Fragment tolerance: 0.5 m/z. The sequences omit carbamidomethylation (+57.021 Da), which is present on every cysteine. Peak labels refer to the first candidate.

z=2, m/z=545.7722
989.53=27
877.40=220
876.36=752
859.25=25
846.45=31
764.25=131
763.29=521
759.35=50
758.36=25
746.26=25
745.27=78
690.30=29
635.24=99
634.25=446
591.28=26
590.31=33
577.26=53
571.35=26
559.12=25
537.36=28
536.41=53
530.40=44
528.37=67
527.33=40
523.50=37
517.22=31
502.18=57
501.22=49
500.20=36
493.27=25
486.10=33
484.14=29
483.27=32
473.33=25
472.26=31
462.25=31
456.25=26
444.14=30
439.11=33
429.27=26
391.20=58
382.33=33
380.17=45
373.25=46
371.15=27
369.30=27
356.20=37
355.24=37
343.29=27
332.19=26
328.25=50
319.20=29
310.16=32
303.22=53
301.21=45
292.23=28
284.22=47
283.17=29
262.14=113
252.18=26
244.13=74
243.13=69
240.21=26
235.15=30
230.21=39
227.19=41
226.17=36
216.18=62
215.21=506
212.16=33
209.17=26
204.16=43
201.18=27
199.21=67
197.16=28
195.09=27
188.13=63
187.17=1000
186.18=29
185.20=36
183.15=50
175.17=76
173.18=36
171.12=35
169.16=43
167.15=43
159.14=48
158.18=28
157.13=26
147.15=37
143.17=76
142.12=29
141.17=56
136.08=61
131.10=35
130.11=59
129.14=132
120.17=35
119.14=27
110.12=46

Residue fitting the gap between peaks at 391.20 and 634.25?
The distance between the peaks is 243.05, which fits the residue mass of tyrosine (Y) with phosphorylation, 243.03.

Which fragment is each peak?
129.14 is y1-H2O | 147.15 is y1 | 187.17 is a2 | 197.16 is b2-H2O | 215.21 is b2 | 343.29 is b3 | 391.20 is y3 | 634.25 is y4 | 635.24 is y4 M+1 | 876.36 is y6 | 877.40 is y6 M+1 | 989.53 is y7

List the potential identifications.
TLKNY[Phospho]LMK
Chance of being right: 95%

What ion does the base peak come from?
Peak at m/z 187.17, assigned a2: the first 2 residues (TL), charge 1+, minus CO.